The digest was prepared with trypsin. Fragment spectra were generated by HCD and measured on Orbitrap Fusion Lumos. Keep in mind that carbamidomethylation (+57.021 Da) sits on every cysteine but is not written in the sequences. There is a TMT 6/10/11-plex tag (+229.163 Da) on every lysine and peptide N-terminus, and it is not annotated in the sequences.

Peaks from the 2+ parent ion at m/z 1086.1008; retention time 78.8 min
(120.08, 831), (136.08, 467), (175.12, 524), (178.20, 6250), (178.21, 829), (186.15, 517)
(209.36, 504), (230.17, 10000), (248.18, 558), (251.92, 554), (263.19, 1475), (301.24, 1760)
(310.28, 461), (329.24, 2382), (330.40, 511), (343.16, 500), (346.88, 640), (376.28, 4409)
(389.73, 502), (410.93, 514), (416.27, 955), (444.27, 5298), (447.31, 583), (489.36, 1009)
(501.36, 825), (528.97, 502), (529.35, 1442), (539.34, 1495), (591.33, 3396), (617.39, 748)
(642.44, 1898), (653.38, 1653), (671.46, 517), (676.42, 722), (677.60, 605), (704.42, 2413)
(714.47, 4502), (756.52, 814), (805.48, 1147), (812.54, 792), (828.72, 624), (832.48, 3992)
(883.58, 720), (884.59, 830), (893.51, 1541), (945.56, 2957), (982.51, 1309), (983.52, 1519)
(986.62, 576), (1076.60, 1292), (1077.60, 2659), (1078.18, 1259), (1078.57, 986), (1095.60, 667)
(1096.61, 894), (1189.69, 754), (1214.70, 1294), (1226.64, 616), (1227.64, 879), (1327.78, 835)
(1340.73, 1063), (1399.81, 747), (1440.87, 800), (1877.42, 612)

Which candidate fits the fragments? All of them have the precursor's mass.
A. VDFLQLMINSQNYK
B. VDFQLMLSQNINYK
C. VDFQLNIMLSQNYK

A; VDFLQLMINSQNYK. The matched b and y ions number 14 for A, 9 for B and 7 for C.

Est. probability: 99%
Marked peaks: y1 376.28; y2 539.34; y3 653.38; y6 982.51; y7 1095.60; y8 1226.64; b1 329.24; b2 444.27; b3 591.33; b4 704.42; b5 832.48; b6 945.56; b7 1076.60; b8 1189.69; y7-NH3 1078.57; a1 301.24; a2 416.27; a4 676.42; immonium F 120.08; immonium Y 136.08; tag ion 230.17; y6 isotope 983.52; y7 isotope 1096.61; y8 isotope 1227.64